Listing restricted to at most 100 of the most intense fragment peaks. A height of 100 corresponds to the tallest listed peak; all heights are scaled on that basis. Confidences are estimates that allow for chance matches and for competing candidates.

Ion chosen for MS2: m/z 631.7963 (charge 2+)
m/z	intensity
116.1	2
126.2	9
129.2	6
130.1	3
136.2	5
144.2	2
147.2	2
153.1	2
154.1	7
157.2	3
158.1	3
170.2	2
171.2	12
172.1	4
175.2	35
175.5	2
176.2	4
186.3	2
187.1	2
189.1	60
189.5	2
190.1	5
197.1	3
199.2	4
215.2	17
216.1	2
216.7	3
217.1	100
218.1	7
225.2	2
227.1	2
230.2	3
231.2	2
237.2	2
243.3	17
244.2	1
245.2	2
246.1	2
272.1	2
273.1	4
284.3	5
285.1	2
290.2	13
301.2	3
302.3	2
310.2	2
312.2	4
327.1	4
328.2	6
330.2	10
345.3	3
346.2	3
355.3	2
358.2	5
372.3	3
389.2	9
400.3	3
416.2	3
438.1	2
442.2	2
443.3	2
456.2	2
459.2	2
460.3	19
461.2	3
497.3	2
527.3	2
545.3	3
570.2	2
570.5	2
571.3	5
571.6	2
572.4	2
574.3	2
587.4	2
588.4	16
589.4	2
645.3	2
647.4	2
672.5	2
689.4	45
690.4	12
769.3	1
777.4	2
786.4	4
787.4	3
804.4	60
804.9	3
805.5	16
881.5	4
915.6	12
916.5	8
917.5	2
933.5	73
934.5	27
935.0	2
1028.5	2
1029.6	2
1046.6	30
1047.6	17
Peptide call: SEIEDTQAVDR
Chance of being right: 99%
Molecular formula: C50H83N15O23
Monoisotopic mass: 1261.5786 Da
Precursor error: -0.5 ppm
Share of listed intensity explained: 68%
Cleavages seen: 9 of 10
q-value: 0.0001
Measured neutral mass: 1261.578 Da
Ions assigned:
m/z 217.1: b2
m/z 933.5: y8
m/z 804.4: y7
m/z 189.1: a2
m/z 689.4: y6
m/z 175.2: y1
m/z 1046.6: y9
m/z 934.5: y8 isotope
m/z 460.3: y4
m/z 1047.6: y9 isotope
m/z 588.4: y5
m/z 290.2: y2
m/z 690.4: y6 isotope
m/z 330.2: b3
m/z 389.2: y3
m/z 571.3: y5-NH3
m/z 273.1: y2-NH3
m/z 312.2: b3-H2O
m/z 199.2: b2-H2O
m/z 345.3: y6++
m/z 157.2: y1-H2O
m/z 461.2: y4 isotope
m/z 372.3: y3-NH3
m/z 589.4: y5 isotope
m/z 272.1: y2-H2O
m/z 459.2: b4
m/z 574.3: b5

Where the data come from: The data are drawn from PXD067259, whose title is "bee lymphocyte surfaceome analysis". The sample was prepared from Apis mellifera. The sample: material: hemocytes; extract: cell-surface tryptic shaving peptides. Proteolysis was carried out with trypsin. Instrument: Orbitrap Exploris 240, HCD. Fragments were measured at unit resolution, so match them within 0.5 m/z.